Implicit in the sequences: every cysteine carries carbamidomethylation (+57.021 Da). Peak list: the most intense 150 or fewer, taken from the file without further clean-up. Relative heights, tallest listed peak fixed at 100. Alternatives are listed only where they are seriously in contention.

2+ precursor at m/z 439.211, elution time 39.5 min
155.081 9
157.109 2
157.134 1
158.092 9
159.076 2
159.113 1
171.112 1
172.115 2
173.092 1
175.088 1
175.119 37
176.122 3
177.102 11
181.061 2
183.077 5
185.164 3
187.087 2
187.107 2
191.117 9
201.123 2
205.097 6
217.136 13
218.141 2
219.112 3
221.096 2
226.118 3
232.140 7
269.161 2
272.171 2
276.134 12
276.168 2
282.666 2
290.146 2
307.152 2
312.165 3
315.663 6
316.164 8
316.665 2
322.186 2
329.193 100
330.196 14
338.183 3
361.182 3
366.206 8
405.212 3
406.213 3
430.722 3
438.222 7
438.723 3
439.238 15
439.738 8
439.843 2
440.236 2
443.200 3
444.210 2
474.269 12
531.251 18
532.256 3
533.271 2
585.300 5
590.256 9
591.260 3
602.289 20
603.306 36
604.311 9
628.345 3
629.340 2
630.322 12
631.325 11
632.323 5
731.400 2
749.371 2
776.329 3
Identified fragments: y1 +R (175.119), y2 +G (232.140), y3 +P (329.193), y5 +SD (531.251), y6 +A (602.289), b3 +AGF (276.134), y1-H2O (157.109), y1-NH3 (158.092), y3-NH3 (312.165), int(PG) (155.081), int(AS) (159.076), int(GF-CO) (177.102), int(FA-CO) (191.117), int(GF) (205.097), int(FA) (219.112), y1 13C (176.122), y3 13C (330.196), y5 13C (532.256)
Putative peptide: AGFASDPGR - firm
Mods: none | Intensity explained: 51% | Cleavages seen: 5 of 8 | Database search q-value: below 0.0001 | Source protein: Deoxyguanosinetriphosphate triphosphohydrolase-like protein (SPO2505, Q5LQI5) | Position in protein: 4-12 | Taxon: Ruegeria pomeroyi | Stretches of unproven order: A1-F3, S5-D6

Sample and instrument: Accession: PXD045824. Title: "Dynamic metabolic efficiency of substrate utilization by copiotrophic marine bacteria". The study's record names Alteromonas macleodii and Ruegeria pomeroyi DSS-3. Conditions of this sample: strain: DSS-3; material: cells; medium: acetate. The sample was digested using trypsin. Spectra from Orbitrap Fusion.